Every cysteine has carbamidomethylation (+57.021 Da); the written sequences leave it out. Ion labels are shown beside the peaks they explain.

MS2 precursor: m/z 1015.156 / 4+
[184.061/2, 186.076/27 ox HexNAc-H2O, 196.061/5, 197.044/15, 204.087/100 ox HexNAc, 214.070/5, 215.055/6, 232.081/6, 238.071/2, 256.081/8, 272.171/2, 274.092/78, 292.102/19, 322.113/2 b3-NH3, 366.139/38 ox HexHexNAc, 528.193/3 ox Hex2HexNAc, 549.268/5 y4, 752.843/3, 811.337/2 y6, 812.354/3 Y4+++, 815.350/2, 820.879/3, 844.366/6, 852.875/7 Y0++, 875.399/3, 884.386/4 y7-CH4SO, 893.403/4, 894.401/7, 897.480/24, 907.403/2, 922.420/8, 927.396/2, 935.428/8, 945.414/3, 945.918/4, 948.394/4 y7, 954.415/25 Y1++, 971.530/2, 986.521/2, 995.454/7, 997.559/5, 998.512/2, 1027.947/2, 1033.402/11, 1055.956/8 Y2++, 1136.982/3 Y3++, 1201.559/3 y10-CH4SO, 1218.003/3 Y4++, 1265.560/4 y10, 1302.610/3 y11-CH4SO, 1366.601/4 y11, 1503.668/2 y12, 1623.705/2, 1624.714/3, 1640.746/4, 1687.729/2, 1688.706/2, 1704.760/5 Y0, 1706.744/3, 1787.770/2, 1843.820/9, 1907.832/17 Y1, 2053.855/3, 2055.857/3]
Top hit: SNHTGFLHM(ox)DCEIK with an N-glycan of about 2353 Da, composition not settled - highly likely, 90%
Measured neutral mass: 4056.595 Da

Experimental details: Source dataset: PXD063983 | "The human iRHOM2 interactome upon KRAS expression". Species of origin: Homo sapiens. Proteolysis was carried out with trypsin. How were the spectra acquired? On Q Exactive, using HCD.